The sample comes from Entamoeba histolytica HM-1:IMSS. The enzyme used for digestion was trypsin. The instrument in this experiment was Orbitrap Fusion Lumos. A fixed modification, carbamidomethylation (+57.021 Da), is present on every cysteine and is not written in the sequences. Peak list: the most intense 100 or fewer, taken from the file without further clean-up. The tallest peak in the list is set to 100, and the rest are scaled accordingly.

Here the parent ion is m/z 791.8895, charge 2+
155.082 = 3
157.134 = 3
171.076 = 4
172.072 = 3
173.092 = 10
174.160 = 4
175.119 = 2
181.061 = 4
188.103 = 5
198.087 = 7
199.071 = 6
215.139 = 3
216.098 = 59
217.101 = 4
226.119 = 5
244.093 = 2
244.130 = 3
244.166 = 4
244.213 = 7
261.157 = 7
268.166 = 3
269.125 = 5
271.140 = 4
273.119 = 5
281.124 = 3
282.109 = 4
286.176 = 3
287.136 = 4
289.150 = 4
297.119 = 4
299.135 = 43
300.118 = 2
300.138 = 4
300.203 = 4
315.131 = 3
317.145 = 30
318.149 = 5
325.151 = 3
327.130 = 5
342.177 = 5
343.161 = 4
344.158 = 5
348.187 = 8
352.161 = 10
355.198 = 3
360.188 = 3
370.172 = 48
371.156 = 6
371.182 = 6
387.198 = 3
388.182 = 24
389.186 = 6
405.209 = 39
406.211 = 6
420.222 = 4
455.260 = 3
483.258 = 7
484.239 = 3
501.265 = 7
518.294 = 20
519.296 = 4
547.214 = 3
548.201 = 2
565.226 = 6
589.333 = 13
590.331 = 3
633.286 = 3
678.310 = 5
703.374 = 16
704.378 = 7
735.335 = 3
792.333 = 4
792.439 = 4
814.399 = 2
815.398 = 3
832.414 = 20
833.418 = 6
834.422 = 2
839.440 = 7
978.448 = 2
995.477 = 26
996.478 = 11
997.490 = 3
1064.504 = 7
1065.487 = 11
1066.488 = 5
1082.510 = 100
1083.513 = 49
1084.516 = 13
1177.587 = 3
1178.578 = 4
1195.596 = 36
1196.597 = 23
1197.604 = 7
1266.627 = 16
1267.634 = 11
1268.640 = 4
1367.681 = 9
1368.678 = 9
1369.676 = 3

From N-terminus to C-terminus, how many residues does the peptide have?
15 residues in total.

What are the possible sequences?
TNTAISYENALGSNK
How sure: 99%

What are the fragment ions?
- 261.157: y2 +NK
- 348.187: y3 +S
- 405.209: y4 +G
- 518.294: y5 +L
- 589.333: y6 +A
- 703.374: y7 +N
- 832.414: y8 +E
- 995.477: y9 +Y
- 1082.510: y10 +S
- 1195.596: y11 +I
- 1266.627: y12 +A
- 1367.681: y13 +T
- 216.098: b2 +TN
- 317.145: b3 +T
- 388.182: b4 +A
- 501.265: b5 +I
- 1065.487: b10
- 1178.578: b11 +L
- 244.130: y2-NH3
- 387.198: y4-H2O
- 814.399: y8-H2O
- 815.398: y8-NH3
- 978.448: y9-NH3
- 1064.504: y10-H2O
- 1177.587: y11-H2O
- 198.087: b2-H2O
- 199.071: b2-NH3
- 299.135: b3-H2O
- 300.118: b3-NH3
- 370.172: b4-H2O
- 371.156: b4-NH3
- 483.258: b5-H2O
- 484.239: b5-NH3
- 188.103: a2
- 289.150: a3
- 360.188: a4
- 155.082: int(TA-H2O)
- 173.092: int(TA)
- 244.093: int(EN)
- 268.166: int(TAI-H2O)
- 269.125: int(NTA-H2O)
- 286.176: int(TAI)
- 287.136: int(NTA)
- 297.119: int(ENA-H2O)
- 315.131: int(ENA)
- 217.101: b2 iso1
- 300.138: b3-H2O iso1
- 318.149: b3 iso1
- 389.186: b4 iso1
- 406.211: y4 iso1
- 519.296: y5 iso1
- 590.331: y6 iso1
- 704.378: y7 iso1
- 833.418: y8 iso1
- 834.422: y8 iso2
- 996.478: y9 iso1
- 997.490: y9 iso2
- 1066.488: b10 iso1
- 1083.513: y10 iso1
- 1084.516: y10 iso2
- 1196.597: y11 iso1
- 1197.604: y11 iso2
- 1267.634: y12 iso1
- 1268.640: y12 iso2
- 1368.678: y13 iso1
- 1369.676: y13 iso2

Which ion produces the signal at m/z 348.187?
m/z 348.187: y3, the last 3 residues (SNK), charge 1+.

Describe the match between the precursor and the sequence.
The expected m/z is 791.8890, making the error +0.6 ppm.

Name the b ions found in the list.
b2, b3, b4, b5, b10 and b11.

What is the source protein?
Rap/Ran GTPase-activating protein, putative (EHI_152690, C4LSV3), residues 309 to 323 (other genes whose proteins hold it: 1).